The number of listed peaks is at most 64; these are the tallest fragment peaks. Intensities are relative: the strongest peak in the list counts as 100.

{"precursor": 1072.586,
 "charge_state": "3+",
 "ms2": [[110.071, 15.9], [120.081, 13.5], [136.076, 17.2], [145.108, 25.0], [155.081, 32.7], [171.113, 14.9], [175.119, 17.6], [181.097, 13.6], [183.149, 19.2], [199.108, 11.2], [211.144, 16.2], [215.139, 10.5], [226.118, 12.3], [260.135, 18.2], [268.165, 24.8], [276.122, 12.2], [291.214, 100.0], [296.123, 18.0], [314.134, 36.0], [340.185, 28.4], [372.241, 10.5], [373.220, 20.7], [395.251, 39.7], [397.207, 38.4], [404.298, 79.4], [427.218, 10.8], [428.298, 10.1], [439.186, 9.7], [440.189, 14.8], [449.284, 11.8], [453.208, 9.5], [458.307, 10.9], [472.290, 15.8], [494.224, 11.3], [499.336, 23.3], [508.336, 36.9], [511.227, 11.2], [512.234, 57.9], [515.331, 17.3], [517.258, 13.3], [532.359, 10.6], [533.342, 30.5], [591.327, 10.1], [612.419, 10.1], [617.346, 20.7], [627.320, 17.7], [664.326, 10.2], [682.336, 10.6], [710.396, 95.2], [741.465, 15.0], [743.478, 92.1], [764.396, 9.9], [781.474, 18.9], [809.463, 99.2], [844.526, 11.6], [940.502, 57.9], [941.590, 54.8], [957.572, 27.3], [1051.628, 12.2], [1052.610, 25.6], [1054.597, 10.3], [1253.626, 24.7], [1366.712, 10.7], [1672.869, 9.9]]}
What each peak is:
291.214 → y1 +K[+144.1021]
404.298 → y2 +L
533.342 → y3 +E
743.478 → y5 +PL
372.241 → y5^2
844.526 → y6 +T
395.251 → b2 +[+144.1021]-IH
508.336 → b3 +I
710.396 → b5 +SD
809.463 → b6 +V
940.502 → b7 +M
1253.626 → b10 +PTD
627.320 → b10^2
1366.712 → b11 +L
515.331 → y3-18
1051.628 → y8-18
1052.610 → y8-17
155.081 → internal-PG
171.113 → internal-GL
181.097 → internal-PT-18
183.149 → internal-LP-28
199.108 → internal-PT
211.144 → internal-LP
226.118 → internal-QP
268.165 → internal-LPG
296.123 → internal-PTD-18
314.134 → internal-PTD
340.185 → internal-PLE
397.207 → internal-PGLE
427.218 → internal-PTDL
453.208 → internal-HISD
512.234 → internal-PGLED
110.071 → Imm-H
145.108 → whole tag
Likeliest peptide: [+144.1021]-IHISDVMPTDLPGLEDLGVQPTPLELK[+144.1021] (very high, 99%)
Modified residues: an iTRAQ 4-plex tag on the N-terminus and an iTRAQ 4-plex tag on K27 | Chemical formula: C139[13C]6H239N33[15N]2O44S | Monoisotopic mass: 3214.7403 Da | Intensity explained: 71% | Bonds covered: 12 of 26 | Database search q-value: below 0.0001

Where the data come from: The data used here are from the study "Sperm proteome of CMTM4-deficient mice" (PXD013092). Organism: Mus musculus. The sample: material: sperm; itraq mix: Cmtm4 knockout and wild type. The peptides come from proteins digested with trypsin. The spectra were recorded on Q Exactive.